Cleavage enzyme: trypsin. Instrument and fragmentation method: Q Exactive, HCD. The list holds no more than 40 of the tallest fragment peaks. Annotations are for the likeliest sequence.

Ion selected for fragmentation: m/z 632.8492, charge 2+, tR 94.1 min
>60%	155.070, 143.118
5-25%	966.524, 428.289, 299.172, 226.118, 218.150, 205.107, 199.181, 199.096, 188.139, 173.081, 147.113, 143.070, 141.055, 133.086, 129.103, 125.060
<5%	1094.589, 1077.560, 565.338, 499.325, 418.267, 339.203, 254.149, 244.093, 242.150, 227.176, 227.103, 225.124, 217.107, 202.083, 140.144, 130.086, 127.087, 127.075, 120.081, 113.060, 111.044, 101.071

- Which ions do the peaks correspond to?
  [(147.11, "y1 +K"), (218.15, "y2 +A"), (418.27, "y4 +TV"), (565.34, "y5 +F"), (966.52, "y9"), (1094.59, "y10 +Q"), (299.17, "b2 +[Carbamidomethyl]-LQ"), (129.10, "y1-H2O"), (130.09, "y1-NH3"), (1077.56, "y10-NH3"), (143.12, "a1"), (101.07, "Q immonium"), (120.08, "F immonium")]

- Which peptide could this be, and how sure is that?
  [Carbamidomethyl]-LQSSNIFTVAK (90%)